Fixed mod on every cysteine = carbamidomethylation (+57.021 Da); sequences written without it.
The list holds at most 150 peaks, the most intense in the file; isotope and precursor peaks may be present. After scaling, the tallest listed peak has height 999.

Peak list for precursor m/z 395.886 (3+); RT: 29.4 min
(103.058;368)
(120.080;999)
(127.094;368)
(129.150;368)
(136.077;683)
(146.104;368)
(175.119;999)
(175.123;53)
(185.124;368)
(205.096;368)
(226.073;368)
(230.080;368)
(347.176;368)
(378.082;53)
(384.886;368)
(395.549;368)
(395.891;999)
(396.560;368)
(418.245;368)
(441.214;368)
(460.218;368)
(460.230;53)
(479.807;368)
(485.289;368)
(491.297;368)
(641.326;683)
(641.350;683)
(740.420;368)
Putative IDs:
1) FGAAVVSLEHR, high
Mods: none
Molecular formula: C53H84N16O15
Calculated mass: 1184.6302 Da
Explained intensity: 45%
Bonds covered: 6 of 10
Neutral mass: 1184.636 Da
Order taken from the database: F1-G2, S7-L8, E9-H10
Matched peaks: imm F (120.080); y1 (175.119); b2 (205.096); b4 (347.176); precursor^3 (395.891); y3 (441.214); y9^2 (491.297); y5 (641.326); y6 (740.420)

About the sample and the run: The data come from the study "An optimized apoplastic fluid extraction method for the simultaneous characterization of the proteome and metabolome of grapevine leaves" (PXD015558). Sample species: Vitis vinifera. Apoplastic fluid from vacuum-infiltrated leaves; proteins precipitated with ammonium acetate in methanol, separated by 1D gel into two fractions, in-gel trypsin digestion; nanoLC425 Eksigent coupled to a TripleTOF 6600, search against NCBI Vitis vinifera. Cleaved with trypsin. Which instrument? TripleTOF 6600.